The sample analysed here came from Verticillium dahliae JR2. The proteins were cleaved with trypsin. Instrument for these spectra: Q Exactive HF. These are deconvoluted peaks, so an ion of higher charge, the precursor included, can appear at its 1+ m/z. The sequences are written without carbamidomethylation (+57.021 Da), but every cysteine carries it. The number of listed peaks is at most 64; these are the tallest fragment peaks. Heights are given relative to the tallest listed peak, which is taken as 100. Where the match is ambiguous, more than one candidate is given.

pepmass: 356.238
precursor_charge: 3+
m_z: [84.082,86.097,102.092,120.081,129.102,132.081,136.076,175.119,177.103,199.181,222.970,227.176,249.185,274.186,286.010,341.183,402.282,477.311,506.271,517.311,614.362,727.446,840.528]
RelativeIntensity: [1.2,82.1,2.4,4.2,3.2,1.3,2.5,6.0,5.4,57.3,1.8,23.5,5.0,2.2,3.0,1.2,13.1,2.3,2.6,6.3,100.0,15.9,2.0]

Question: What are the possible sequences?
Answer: IILLPDKVR
Chance of being right: 99%

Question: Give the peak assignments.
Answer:
- 84.082: imm(K-NH3)
- 86.097: imm(L/I)
- 175.119: y1+
- 199.181: a2+
- 227.176: b2+
- 274.186: y2+
- 341.183: internal-PDK
- 402.282: y3+
- 477.311: y8++
- 517.311: y4+
- 614.362: y5+
- 727.446: y6+
- 840.528: y7+

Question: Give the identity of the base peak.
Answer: For m/z 614.362, the assignment is y5+: the last 5 residues (PDKVR), charge 1+.